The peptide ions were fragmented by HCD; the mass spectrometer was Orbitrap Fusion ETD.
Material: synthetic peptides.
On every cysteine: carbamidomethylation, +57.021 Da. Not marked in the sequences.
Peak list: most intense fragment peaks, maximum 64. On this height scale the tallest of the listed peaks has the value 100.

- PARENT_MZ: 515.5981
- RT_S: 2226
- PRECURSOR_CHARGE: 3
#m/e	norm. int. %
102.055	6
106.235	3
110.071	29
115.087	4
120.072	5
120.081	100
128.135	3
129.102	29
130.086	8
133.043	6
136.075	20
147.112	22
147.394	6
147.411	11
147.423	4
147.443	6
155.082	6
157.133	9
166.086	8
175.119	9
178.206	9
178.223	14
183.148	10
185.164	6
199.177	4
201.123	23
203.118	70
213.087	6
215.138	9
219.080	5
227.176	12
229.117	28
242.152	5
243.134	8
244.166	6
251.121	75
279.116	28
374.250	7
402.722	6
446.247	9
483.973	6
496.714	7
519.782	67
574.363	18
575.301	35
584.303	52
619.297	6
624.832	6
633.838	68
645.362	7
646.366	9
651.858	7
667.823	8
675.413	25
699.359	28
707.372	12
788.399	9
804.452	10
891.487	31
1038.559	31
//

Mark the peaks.
- y1 +R, 175.119
- y3 +KA, 374.250
- y5 +SL, 574.363
- y6 +T, 675.413
- y7 +E, 804.452
- y8 +S, 891.487
- y8^2+, 446.247
- y9 +F, 1038.559
- y9^2+, 519.782
- y10^2+ +E, 584.303
- y11^2+ +V, 633.838
- y12^2+ +M, 699.359
- b2 +FM, 279.116
- y10-H2O^2+, 575.301
- y11-H2O^2+, 624.832
- a2, 251.121
- int(SL), 201.123
- int(VE), 229.117
- imm E, 102.055
- imm F, 120.081

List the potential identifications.
#1 FMVEFSETSLKAR, 0.99

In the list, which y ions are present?
y1, y3, y5, y6, y7, y8, y9, y10, y11 and y12.

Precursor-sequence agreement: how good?
Calculation gives m/z 515.5974, hence an error of +1.3 ppm.